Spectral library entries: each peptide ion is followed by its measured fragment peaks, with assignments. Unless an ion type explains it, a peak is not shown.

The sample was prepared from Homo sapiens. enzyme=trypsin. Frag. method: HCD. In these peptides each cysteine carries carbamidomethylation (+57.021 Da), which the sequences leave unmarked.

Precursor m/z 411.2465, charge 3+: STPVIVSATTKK
  129.102=1.000 y1-H2O
  161.092=0.638 a2
  189.087=0.632 b2
  230.150=0.117 y4-H2O 2+
  275.208=0.100 y2
  310.213=0.259 internal PVI
  348.553=0.227 y10 3+
  376.256=0.121 y3
  409.281=0.073 internal PVIV
  424.266=0.073 y8 2+
  477.303=0.200 y4
  522.326=0.151 y10 2+
  548.341=0.155 y5
  635.372=0.484 y6
  716.433=0.047 y7-H2O
  734.440=0.470 y7
  829.516=0.043 y8-H2O
  847.525=0.618 y8
  946.593=0.150 y9
Match confidence: 99%